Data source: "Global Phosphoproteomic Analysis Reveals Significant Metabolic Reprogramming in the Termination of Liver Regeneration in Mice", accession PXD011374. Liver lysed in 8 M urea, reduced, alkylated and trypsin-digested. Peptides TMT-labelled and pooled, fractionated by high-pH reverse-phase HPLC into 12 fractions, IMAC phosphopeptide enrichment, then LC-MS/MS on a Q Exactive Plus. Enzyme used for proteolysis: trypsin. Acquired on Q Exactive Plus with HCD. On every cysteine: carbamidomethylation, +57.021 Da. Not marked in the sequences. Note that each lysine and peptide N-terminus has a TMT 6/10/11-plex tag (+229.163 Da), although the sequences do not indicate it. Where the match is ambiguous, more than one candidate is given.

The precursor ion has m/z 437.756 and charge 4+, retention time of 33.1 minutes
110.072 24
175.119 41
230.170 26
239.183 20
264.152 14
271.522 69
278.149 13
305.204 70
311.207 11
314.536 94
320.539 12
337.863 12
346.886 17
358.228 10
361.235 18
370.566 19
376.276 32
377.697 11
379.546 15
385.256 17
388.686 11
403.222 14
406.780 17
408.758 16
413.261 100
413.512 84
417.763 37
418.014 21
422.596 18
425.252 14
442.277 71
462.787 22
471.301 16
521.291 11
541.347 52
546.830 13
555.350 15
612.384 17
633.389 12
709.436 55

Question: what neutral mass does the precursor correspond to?
1746.995 Da, i.e. (m/z − 1.00728) × 4.

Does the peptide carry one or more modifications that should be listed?
Yes, this peptide has phosphorylation on S3.

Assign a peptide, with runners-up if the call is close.
RKS[+79.9663]EPAVGPLR [0.99]

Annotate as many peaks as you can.
y1+: 175.119
y3+: 385.256
y4+: 442.277
y5+: 541.347
y6+: 612.384
y7+: 709.436
b5+++: 379.546
b6+++: 403.222
y4-NH3+: 425.252
b3-H3PO4++: 406.780
b4-H3PO4++: 471.301
b6-H3PO4++: 555.350
b8-H3PO4++: 633.389
prec-H3PO4++++: 413.261
intact tag: 230.170
prec-H3PO4++++ isotope: 413.512

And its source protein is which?
Sorbin and SH3 domain-containing protein 2 (Sorbs2, Q3UTJ2), residues 337 to 347.

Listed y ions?
y1, y3, y4, y5, y6 and y7.

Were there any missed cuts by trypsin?
2 (after R1 and K2).